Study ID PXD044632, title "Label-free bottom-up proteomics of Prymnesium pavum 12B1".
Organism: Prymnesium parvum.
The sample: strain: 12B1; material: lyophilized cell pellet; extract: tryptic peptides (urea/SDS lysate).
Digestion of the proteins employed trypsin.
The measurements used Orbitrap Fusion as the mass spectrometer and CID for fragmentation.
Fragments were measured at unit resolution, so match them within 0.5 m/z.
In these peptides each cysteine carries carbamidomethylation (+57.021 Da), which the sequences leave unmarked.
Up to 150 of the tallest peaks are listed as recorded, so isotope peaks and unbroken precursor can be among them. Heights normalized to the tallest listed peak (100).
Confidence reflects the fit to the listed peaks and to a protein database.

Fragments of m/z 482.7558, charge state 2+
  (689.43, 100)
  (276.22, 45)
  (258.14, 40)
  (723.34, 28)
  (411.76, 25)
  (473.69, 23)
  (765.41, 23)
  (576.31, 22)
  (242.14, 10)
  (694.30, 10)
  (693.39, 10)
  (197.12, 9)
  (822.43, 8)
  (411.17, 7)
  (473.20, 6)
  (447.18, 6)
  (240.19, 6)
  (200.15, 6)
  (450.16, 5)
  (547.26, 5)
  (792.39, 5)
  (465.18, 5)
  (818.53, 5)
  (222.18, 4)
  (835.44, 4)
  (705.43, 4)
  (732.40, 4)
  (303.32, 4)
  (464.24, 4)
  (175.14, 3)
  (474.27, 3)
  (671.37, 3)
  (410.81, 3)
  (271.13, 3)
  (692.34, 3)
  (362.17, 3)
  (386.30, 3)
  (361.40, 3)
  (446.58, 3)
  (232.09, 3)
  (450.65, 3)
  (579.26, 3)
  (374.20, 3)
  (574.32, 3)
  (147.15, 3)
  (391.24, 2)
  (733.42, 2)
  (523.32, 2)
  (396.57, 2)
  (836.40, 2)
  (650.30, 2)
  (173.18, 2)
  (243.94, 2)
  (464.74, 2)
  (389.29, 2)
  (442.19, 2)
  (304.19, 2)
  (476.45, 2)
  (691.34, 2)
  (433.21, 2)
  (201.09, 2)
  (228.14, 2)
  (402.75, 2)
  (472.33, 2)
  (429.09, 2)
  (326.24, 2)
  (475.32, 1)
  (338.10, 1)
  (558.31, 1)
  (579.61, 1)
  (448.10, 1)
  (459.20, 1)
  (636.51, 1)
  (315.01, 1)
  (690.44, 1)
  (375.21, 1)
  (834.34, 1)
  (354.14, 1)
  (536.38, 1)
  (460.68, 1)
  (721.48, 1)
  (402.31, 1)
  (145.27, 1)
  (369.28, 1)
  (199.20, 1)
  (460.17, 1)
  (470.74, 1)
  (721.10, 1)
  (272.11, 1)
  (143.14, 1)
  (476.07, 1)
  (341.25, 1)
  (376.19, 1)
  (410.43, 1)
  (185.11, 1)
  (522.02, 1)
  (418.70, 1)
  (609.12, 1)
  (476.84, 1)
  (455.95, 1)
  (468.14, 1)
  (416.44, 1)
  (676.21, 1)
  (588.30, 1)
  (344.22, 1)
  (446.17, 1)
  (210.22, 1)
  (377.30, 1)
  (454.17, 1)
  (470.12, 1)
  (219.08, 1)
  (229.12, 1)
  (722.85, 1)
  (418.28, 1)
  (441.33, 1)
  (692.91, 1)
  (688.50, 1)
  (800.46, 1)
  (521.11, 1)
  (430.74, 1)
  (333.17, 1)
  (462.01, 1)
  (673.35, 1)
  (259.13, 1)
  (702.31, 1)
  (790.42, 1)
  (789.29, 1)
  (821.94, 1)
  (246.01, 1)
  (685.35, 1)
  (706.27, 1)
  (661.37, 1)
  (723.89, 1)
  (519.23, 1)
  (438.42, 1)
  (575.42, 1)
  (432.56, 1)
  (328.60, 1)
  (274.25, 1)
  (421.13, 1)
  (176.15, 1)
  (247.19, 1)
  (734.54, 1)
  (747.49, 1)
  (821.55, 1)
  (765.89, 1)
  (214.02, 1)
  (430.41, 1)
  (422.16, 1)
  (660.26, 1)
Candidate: AAVFGKDEK
Confidence: 0.99
PTMs: none
Molecular formula: C43H69N11O14
Monoisotopic mass: 963.5025 Da
Precursor mass error: -5.7 ppm
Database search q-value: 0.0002
Protein: Major vault protein (AB1Y20_020887, A0AB34JZD3)
Protein positions: 632-640
Protein's organism: Prymnesium parvum
Measured neutral mass: 963.497 Da
Order not fixed by the main ion series: G5-K6
Peak identities:
147.15,y1
276.22,y2
391.24,y3
576.31,y5
723.34,y6
362.17,y6 2+
822.43,y7
411.76,y7 2+
242.14,b3
574.32,b6
689.43,b7
818.53,b8
258.14,y2-H2O
374.20,y3-NH3
705.43,y6-H2O
671.37,b7-H2O
473.69,prec-H2O 2+
575.42,b6 isotope
690.44,b7 isotope
706.27,y6-H2O isotope